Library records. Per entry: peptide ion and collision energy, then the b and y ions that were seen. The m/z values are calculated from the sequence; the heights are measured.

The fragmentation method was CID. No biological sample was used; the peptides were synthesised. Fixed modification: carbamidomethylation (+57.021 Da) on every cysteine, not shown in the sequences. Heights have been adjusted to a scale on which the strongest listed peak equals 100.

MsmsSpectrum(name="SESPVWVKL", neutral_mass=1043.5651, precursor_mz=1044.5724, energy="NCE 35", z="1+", MZ=[304.114,359.265,401.167,500.235,545.345,686.314,741.466,785.383,828.498,913.478,957.540], intensity=[2,3,2,13,24,42,42,100,60,9,2], ann=["b(3)+","y(3)+","b(4)+","b(5)+","y(4)+","b(6)+","y(6)+","b(7)+","y(7)+","b(8)+","y(8)+"])

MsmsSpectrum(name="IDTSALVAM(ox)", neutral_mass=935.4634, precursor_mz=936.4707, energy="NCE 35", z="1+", MZ=[330.166,336.159,449.243,488.235,520.280,601.319,607.312,700.388,708.360,771.425,823.387], intensity=[2,3,7,10,3,25,3,100,5,60,2], ann=["b(3)+","y(3)+","y(4)+","b(5)+","y(5)+","b(6)+","y(6)+","b(7)+","y(7)+","b(8)+","y(8)+"])

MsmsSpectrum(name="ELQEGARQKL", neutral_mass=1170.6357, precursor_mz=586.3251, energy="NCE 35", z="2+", MZ=[243.134,260.197,336.711,371.193,388.255,392.701,401.233,456.730,465.262,500.235,520.778,521.804,544.357,557.257,615.394,628.294,672.415,784.395,801.458,912.453,929.516,1040.548], intensity=[8,10,4,20,5,1,4,95,54,14,80,72,31,3,15,6,100,28,76,39,30,3], ann=["b(2)+","y(2)+","y(6)++","b(3)+","y(3)+","b(7)++","y(7)++","b(8)++","y(8)++","b(4)+","b(9)++","y(9)++","y(4)+","b(5)+","y(5)+","b(6)+","y(6)+","b(7)+","y(7)+","b(8)+","y(8)+","b(9)+"])

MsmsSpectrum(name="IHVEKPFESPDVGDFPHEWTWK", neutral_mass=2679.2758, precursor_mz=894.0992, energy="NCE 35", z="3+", MZ=[310.663,333.192,350.219,352.708,375.184,426.242,434.240,443.714,479.261,490.764,492.240,534.280,565.775,582.806,607.356,620.319,623.288,640.320,651.799,689.854,701.333,704.409,718.364,749.362,758.846,775.878,807.373,849.412,850.889,851.477,886.421,897.938,915.410,966.468,980.520,983.473,988.944,1030.989,1037.471,1067.552,1101.518,1124.029,1130.542,1164.605,1166.039,1174.553,1215.574,1245.569,1267.592,1279.632,1284.103,1302.590,1378.700,1401.659,1435.722,1516.686,1550.749,1613.738,1697.817], intensity=[2,4,14,4,2,6,4,8,12,4,8,8,10,18,33,14,8,20,12,18,22,6,12,29,24,20,29,41,31,31,8,2,10,14,14,51,8,20,82,16,31,20,20,4,43,14,100,8,20,16,4,31,2,6,2,16,10,6,4], ann=["y(4)++","y(2)+","b(3)+","b(6)++","y(5)++","b(7)++","y(3)+","y(6)++","b(4)+","b(8)++","y(7)++","b(9)++","y(8)++","b(10)++","b(5)+","y(4)+","y(9)++","b(11)++","y(10)++","b(12)++","y(11)++","b(6)+","b(13)++","y(5)+","y(12)++","b(14)++","y(13)++","b(15)++","y(14)++","b(7)+","y(6)+","b(16)++","y(15)++","b(17)++","b(8)+","y(7)+","y(16)++","b(18)++","y(17)++","b(9)+","y(18)++","b(19)++","y(8)+","b(10)+","y(19)++","b(20)++","y(20)++","y(9)+","b(21)++","b(11)+","y(21)++","y(10)+","b(12)+","y(11)+","b(13)+","y(12)+","b(14)+","y(13)+","b(15)+"])

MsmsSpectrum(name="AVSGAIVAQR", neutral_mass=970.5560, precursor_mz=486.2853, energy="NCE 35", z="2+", MZ=[171.113,175.119,258.145,303.178,315.166,329.206,357.716,374.215,386.203,401.233,450.767,473.283,499.287,586.367,598.356,657.404,669.393,714.426,797.452,801.458], intensity=[18,6,6,21,2,7,1,51,29,60,4,71,34,55,35,10,19,19,11,100], ann=["b(2)+","y(1)+","b(3)+","y(2)+","b(4)+","y(6)++","y(7)++","y(3)+","b(5)+","y(8)++","y(9)++","y(4)+","b(6)+","y(5)+","b(7)+","y(6)+","b(8)+","y(7)+","b(9)+","y(8)+"])

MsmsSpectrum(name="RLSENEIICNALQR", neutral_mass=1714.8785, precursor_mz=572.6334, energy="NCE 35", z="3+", MZ=[175.119,243.637,244.153,270.192,300.659,301.174,303.178,357.224,365.180,381.190,416.262,421.722,437.732,478.264,486.267,487.299,494.274,558.279,558.795,600.310,601.342,615.301,650.819,680.338,707.361,723.854,729.353,761.372,771.391,780.396,842.437,874.456,955.521,987.540,1115.551,1116.583], intensity=[9,4,5,3,3,6,30,4,6,35,39,48,57,66,11,26,13,100,44,6,53,17,49,14,38,3,44,72,60,5,51,32,24,2,4,1], ann=["y(1)+","b(4)++","y(4)++","b(2)+","b(5)++","y(5)++","y(2)+","b(3)+","b(6)++","y(6)++","y(3)+","b(7)++","y(7)++","b(8)++","b(4)+","y(4)+","y(8)++","b(9)++","y(9)++","b(5)+","y(5)+","b(10)++","b(11)++","y(11)++","b(12)++","y(12)++","b(6)+","y(6)+","b(13)++","y(13)++","b(7)+","y(7)+","b(8)+","y(8)+","b(9)+","y(9)+"])

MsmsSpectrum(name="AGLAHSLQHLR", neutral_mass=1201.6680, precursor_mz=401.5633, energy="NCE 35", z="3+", MZ=[129.066,175.119,213.135,225.627,242.150,269.143,277.164,288.203,313.187,325.685,333.706,377.222,389.714,425.262,445.751,450.246,458.243,481.270,514.785,537.812,553.320,566.323,650.362,666.405,753.437,778.421], intensity=[4,4,7,2,10,1,1,8,4,2,2,9,6,21,39,4,6,92,6,77,6,100,3,2,7,3], ann=["b(2)+","y(1)+","y(3)++","b(5)++","b(3)+","b(6)++","y(4)++","y(2)+","b(4)+","b(7)++","y(5)++","y(6)++","b(8)++","y(3)+","y(7)++","b(5)+","b(9)++","y(8)++","b(10)++","y(9)++","y(4)+","y(10)++","b(7)+","y(5)+","y(6)+","b(8)+"])